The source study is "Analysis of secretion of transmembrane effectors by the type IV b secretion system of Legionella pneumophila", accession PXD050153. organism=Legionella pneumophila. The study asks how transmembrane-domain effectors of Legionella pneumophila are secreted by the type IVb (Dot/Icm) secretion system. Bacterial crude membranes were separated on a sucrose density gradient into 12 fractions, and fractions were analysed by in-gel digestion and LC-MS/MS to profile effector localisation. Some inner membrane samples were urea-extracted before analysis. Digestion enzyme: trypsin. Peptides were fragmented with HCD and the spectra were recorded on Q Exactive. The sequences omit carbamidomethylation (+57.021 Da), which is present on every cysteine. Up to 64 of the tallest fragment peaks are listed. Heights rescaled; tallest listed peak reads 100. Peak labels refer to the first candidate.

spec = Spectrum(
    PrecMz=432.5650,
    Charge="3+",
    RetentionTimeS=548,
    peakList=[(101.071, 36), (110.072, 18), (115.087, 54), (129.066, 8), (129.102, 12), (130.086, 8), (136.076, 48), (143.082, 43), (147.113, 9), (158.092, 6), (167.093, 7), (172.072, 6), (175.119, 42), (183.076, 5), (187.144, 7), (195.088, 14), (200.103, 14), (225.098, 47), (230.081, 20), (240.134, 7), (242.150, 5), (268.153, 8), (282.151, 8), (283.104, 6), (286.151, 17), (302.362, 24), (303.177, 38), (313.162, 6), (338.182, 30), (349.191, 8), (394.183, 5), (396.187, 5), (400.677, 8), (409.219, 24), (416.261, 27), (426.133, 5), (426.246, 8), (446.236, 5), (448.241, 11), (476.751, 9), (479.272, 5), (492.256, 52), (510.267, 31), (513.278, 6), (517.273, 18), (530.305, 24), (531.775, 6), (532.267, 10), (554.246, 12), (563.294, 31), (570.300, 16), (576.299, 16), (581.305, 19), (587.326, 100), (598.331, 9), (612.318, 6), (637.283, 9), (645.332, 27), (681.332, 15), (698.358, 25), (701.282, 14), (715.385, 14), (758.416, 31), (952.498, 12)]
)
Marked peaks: 175.119 y1; 303.177 y2; 416.261 y3; 530.305 y4; 587.326 y5; 715.385 y6; 225.098 b2; 338.182 b3; 409.219 b4; 510.267 b5; 581.305 b6; 158.092 y1-17; 286.151 y2-17; 513.278 y4-17; 570.300 y5-17; 698.358 y6-17; 492.256 b5-18; 563.294 b6-18; 282.151 b6-18^2; 172.072 internal-GN; 200.103 internal-AQ; 242.150 internal-IQ; 101.071 Q immonium; 110.072 H immonium
Shortlist:
1. SHIATAQGNIQR 0.99
Elemental formula: C53H90N20O18 | Calculated mass: 1294.6742 Da | Intensity explained: 54% | Protein: Flagellar secretion chaperone FliS (fliS, A0AAQ2DM61) | Taxon: Legionella pneumophila